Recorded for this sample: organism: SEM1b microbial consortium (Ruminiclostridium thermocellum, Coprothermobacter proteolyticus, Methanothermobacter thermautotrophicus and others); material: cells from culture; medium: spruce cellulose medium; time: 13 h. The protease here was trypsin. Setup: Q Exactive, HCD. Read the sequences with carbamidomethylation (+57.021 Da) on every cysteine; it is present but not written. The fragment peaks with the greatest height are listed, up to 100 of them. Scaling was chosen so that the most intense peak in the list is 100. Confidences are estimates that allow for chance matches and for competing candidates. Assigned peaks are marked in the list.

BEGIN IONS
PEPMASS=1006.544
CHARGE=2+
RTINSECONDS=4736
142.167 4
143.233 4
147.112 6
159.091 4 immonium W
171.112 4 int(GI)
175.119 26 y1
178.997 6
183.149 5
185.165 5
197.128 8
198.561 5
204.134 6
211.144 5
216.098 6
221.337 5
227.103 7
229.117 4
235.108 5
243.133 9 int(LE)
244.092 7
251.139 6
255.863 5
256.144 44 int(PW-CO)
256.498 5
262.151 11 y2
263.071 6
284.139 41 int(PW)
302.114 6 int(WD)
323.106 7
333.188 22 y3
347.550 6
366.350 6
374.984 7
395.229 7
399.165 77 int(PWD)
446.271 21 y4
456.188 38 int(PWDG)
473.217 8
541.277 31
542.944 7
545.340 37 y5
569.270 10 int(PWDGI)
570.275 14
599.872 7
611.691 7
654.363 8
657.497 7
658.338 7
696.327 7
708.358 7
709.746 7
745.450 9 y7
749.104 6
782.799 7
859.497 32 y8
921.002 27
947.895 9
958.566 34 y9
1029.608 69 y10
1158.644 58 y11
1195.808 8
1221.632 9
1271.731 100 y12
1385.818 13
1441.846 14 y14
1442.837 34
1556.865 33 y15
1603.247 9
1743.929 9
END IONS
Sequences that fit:
  TAPWDGILEAVNSIVIASR (near certain)
Mods: none; Molecular formula: C90H146N24O28; Share of listed intensity explained: 64%; Backbone bonds with an ion: 13 of 18; Precursor neutral mass: 2011.073 Da; Residues whose order the peaks leave open: T1-W4, G6-I7, S13-I14